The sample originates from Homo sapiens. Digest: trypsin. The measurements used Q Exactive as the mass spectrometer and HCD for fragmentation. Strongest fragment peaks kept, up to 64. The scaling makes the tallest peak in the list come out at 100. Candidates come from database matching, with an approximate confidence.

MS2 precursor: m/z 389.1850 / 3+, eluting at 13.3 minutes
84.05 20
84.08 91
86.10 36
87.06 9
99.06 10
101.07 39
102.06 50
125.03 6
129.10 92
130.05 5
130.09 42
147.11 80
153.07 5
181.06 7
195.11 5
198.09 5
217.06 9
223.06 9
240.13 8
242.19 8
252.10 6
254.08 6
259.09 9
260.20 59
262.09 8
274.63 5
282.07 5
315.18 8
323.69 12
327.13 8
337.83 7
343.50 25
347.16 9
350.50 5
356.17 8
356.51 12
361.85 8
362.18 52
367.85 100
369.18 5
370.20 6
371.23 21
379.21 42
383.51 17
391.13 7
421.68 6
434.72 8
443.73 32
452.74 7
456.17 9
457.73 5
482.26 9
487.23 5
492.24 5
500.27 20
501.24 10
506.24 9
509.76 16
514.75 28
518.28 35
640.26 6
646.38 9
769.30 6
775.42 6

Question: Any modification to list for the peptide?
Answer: Yes, specifically oxidation on M1.

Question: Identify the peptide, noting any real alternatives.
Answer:
1) M(+15.99)NEEKEELK, probability 99%

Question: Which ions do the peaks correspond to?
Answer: Imm-E-18 at 84.05 | Imm-K-17 at 84.08 | Imm-L/I at 86.10 | Imm-N at 87.06 | Imm-E at 102.06 | y1-18 at 129.10 | y1-17 at 130.09 | y1 at 147.11 | b2-64 at 198.09 | y2-18 at 242.19 | y2 at 260.20 | b2 at 262.09 | y5-17^2+ at 315.18 | y5^2+ at 323.69 | b3-64 at 327.13 | precursor-64^3+ at 367.85 | y3-18 at 371.23 | y6-18^2+ at 379.21 | precursor-17^3+ at 383.51 | b3 at 391.13 | y7-18^2+ at 443.73 | y7^2+ at 452.74 | b4-64 at 456.17 | y4-18 at 500.27 | y8-17^2+ at 501.24 | y8^2+ at 509.76 | y4 at 518.28 | y5 at 646.38 | y6 at 775.42

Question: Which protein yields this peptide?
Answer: TNFAIP3-interacting protein 1 (TNIP1, Q15025), residues 483 to 491.

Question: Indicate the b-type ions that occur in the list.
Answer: b2 and b3.

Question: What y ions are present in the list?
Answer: y1, y2, y4, y5, y6, y7 and y8.